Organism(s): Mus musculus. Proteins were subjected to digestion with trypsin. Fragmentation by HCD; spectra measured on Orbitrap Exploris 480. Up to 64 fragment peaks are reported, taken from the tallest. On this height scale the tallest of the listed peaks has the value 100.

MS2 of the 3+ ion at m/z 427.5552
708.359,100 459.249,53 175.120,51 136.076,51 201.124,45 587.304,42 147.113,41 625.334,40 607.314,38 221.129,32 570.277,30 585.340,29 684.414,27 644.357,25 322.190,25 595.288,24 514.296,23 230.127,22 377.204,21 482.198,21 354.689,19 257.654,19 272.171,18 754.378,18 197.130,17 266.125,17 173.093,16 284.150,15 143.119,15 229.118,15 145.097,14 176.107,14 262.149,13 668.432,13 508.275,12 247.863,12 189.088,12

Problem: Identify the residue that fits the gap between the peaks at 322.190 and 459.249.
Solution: gap=137.059; residue=histidine (H); residue mass=137.059

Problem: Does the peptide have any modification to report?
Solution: No, there is none to report.

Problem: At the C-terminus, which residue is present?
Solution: Arginine, i.e. R.

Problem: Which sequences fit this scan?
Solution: AGHSELVQHFR, firm

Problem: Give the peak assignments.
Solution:
y1	175.120
y2	322.190
y3	459.249
y3++	230.127
y4	587.304
y8++	508.275
b3	266.125
b5	482.198
b6	595.288
y4-NH3	570.277